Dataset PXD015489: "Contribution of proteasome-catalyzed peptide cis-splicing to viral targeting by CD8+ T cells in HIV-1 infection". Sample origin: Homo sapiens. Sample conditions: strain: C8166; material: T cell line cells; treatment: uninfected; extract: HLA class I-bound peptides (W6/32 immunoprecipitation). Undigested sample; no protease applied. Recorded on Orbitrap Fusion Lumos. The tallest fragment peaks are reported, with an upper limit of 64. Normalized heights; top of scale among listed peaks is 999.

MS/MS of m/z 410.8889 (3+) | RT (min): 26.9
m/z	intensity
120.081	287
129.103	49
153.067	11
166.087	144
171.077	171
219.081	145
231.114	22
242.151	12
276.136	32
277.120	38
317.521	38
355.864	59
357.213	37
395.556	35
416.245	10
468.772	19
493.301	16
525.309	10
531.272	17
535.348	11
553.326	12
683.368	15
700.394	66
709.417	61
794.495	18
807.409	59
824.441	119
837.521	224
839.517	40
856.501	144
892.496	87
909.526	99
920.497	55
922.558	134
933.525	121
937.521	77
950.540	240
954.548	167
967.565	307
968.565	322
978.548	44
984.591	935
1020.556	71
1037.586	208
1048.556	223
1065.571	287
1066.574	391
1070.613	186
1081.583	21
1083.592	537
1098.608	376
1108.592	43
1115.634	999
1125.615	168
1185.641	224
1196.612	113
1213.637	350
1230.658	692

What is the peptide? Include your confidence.
1. DMKRHRIQF (0.99)

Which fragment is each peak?
y1	166.09
y5	700.39
y6	856.50
y7	984.59
y8	1115.63
b4	531.27
b6	824.44
b7	937.52
b8	1065.57
y2-H2O	276.14
y2-NH3	277.12
y5-NH3	683.37
y7-NH3	967.57
y8-NH3	1098.61
b6-NH3	807.41
b7-NH3	920.50
b8-NH3	1048.56
a2	219.08
a7	909.53
a8	1037.59
p	1230.66
internal-IQ	242.15
internal-MKR	416.25
imm(F)	120.08
y7-NH3 13C	968.57

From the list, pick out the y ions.
y1, y5, y6, y7 and y8.

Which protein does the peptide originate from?
DNA topoisomerase 2-alpha (TOP2A, P11388), residues 630 to 638.